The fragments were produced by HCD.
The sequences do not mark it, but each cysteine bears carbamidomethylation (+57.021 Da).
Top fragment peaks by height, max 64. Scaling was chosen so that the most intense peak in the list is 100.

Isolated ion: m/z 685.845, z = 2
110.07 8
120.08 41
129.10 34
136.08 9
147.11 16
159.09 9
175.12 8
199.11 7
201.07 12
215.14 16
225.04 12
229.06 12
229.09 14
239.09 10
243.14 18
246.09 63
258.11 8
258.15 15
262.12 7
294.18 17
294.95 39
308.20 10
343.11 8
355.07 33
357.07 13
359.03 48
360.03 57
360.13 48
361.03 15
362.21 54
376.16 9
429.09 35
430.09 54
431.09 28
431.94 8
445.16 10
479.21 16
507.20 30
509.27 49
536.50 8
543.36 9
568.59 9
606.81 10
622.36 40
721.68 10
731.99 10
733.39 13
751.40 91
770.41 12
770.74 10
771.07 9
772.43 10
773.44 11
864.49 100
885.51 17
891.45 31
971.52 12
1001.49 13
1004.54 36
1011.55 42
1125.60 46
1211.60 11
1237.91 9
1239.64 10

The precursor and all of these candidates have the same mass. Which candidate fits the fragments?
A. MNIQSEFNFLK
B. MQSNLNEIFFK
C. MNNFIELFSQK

C: MNNFIELFSQK. Matching the b and y ions to the spectrum gives 4 for A, 3 for B and 12 for C.

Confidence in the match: firm
Labelled peaks: y1 147.11; y3 362.21; y4 509.27; y5 622.36; y6 751.40; y7 864.49; y8 1011.55; y9 1125.60; y10 1239.64; b2 246.09; b3 360.13; b4 507.20; y1-H2O 129.10; y2-NH3 258.15; y6-H2O 733.39; b2-NH3 229.06; b3-NH3 343.11; a4 479.21; IE-CO internal 215.14; NN internal 229.09; IE internal 243.14; NF internal 262.12; NNF internal 376.16; imm. F 120.08